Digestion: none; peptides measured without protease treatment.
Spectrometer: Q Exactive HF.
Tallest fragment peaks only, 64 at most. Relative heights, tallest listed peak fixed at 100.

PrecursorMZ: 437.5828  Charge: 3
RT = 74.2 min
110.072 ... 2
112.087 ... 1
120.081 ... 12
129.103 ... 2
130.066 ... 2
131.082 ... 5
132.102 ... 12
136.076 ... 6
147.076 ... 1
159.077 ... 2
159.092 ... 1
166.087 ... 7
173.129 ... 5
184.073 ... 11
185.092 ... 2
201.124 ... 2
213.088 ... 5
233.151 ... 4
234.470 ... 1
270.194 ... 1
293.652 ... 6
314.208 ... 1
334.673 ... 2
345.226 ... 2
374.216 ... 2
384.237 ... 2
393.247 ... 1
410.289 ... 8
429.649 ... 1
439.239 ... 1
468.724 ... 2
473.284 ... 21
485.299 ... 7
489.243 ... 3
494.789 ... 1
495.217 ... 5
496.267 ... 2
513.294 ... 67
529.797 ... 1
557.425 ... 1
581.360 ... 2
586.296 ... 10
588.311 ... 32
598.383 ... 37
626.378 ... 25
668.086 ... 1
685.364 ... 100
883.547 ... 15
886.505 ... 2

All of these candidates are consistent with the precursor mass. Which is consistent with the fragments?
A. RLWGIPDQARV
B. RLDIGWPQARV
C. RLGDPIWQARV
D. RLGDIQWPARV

Which one? A, RLWGIPDQARV. Matching the b and y ions to the spectrum gives 7 for A, 3 for B, 3 for C and 2 for D.

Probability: 0.99
Fragment annotation:
m/z 685.364: y6
m/z 513.294: b4
m/z 598.383: a5
m/z 588.311: y5
m/z 626.378: b5
m/z 473.284: y4
m/z 485.299: a4
m/z 213.088: int(PD)
m/z 334.673: y6-NH3(2+)
m/z 496.267: b4-NH3
m/z 345.226: y3
m/z 185.092: int(PD-CO)
m/z 112.087: Imm-R-NH3
m/z 270.194: b2
m/z 159.092: Imm-W